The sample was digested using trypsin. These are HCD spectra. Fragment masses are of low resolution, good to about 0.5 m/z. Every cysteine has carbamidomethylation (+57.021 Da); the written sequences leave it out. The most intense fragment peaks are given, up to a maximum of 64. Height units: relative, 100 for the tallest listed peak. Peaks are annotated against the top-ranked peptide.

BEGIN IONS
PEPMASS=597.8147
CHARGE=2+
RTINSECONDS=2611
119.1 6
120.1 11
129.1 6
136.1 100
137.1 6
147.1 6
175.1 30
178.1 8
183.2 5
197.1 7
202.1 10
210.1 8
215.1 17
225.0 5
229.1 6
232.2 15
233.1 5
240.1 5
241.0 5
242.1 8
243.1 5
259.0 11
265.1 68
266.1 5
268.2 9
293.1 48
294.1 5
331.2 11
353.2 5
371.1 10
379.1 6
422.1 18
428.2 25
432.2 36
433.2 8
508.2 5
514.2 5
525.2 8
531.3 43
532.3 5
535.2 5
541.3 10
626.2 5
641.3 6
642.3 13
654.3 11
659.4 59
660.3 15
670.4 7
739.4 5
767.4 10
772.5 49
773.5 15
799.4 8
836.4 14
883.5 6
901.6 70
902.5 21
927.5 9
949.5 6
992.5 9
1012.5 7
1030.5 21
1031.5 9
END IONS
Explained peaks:
- y1, 175.1
- y2-NH3, 215.1
- y2, 232.2
- a2, 240.1
- b2, 268.2
- y3, 331.2
- y7++, 371.1
- y4, 428.2
- b5-NH3, 508.2
- b5, 525.2
- y5, 541.3
- b6, 654.3
- y6, 670.4
- a7, 739.4
- b7, 767.4
- a8, 836.4
- y9, 927.5
- a10, 992.5
Match: (pyro)-QRDAAELPVGR (highly likely, 90%); alternatively YEELQVTVGR with an M+1 precursor (less likely, 5%)
PTMs: cyclisation to pyroglutamate on the N-terminus
Elemental formula: C50H83N17O17
Monoisotopic mass: 1193.6153 Da
Error: -0.4 ppm
Matched intensity: 21%
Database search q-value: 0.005
Stretches of unproven order: Q1-R2, D3-A4